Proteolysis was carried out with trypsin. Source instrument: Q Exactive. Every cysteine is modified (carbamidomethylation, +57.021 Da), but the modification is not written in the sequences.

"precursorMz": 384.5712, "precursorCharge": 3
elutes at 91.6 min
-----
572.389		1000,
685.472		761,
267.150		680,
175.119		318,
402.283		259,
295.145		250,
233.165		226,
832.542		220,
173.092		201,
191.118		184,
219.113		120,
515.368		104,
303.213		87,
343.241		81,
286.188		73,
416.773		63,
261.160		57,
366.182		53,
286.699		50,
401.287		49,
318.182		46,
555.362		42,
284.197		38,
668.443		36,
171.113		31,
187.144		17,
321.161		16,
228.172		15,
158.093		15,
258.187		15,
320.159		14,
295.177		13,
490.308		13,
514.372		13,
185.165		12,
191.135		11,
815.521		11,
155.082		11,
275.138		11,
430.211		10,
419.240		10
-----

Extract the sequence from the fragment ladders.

The precursor at m/z 384.5712 with charge 3+ has a neutral mass of 1150.692 Da.

From the C-terminus, the y series, with water plus one proton (19.018) as its origin:
y1 175.119: +156.101 = R
y2 303.213: +128.094 = K
y3 402.283: +99.070 = V
y4 515.368: +113.085 = L/I
y5 572.389: +57.021 = G
y6 685.472: +113.083 = L/I
y7 832.542: +147.070 = F
End of the y ladder to MH+: 319.16 = maybe R + Y; order not shown

b ladder as read from the N-terminus, with a proton (1.007) as the base:
b2 173.092: +172.085 = maybe A + T; order not shown
b3 320.159: +147.067 = F

That gives <gap 172.085>FFLGLVKR; these steps do not settle the rest. Each L may be isoleucine.

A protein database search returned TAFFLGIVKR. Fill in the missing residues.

TA accounts for the 172.085 gap (calc. 172.085).
Peptide mass: 1150.686 Da (calculated).

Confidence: 99%
Ions assigned: 572.389 [y5], 685.472 [y6], 267.150 [int FF-CO], 175.119 [y1], 402.283 [y3], 295.145 [int FF], 233.165 [int FL-CO], 832.542 [y7], 173.092 [b2], 191.118 [int AF-CO], 219.113 [int AF], 515.368 [y4], 303.213 [y2], 343.241 [y6^2], 286.188 [y2-NH3], 416.773 [y7^2], 261.160 [int FL], 366.182 [int AFF], 286.699 [y5^2], 318.182 [int FLG], 555.362 [y5-NH3], 284.197 [int LGI], 668.443 [y6-NH3], 171.113 [int LG], 228.172 [int VK], 158.093 [y1-NH3], 258.187 [y4^2], 320.159 [b3], 490.308 [y8^2], 815.521 [y7-NH3], 155.082 [b2-H2O]